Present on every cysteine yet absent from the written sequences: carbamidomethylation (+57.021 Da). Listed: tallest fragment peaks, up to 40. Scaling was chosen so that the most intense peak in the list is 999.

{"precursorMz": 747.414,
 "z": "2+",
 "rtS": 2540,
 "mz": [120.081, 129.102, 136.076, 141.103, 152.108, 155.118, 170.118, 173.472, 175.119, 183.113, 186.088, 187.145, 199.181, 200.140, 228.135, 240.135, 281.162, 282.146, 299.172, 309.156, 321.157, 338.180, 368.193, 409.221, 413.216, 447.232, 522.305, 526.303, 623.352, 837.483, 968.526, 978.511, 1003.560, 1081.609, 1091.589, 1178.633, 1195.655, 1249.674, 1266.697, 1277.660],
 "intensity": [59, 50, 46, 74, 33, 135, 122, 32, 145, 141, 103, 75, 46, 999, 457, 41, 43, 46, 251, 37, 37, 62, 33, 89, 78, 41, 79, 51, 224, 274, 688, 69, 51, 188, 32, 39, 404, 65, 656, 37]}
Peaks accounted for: y1 +R (175.119) | y2 +Y (338.180) | y3 +A (409.221) | y4 +L (522.305) | y5 +T (623.352) | y6 +K[hydroxyisobutyryl] (837.483) | y7 +M (968.526) | y8 +I (1081.609) | y9 +N (1195.655) | y10 +A (1266.697) | b2 +NI (228.135) | b3 +A (299.172) | b4 +N (413.216) | b5 +I (526.303) | y2-NH3 (321.157) | y9-NH3 (1178.633) | y10-NH3 (1249.674) | b3-H2O (281.162) | b3-NH3 (282.146) | a2 (200.140) | int(AN) (186.088) | immonium Y (136.076)
Proposed sequence: NIANIMK[hydroxyisobutyryl]TLAYR
Confidence: very likely
Not ruled out: none found
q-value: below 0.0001; Source protein: ERI1 exoribonuclease 3 (Eri3, Q8C460); Position in protein: 315-326; Precursor neutral mass: 1492.813 Da; Residues the ladder does not order: N1-I2

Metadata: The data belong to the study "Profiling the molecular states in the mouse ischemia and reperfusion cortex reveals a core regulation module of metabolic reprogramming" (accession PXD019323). Sample: Mus musculus. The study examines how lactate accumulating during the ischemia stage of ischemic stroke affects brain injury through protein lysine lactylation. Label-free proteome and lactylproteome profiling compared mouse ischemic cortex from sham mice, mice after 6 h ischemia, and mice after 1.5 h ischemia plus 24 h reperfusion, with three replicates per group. The proteins had been digested by trypsin. Run on Q Exactive Plus, fragmented with HCD.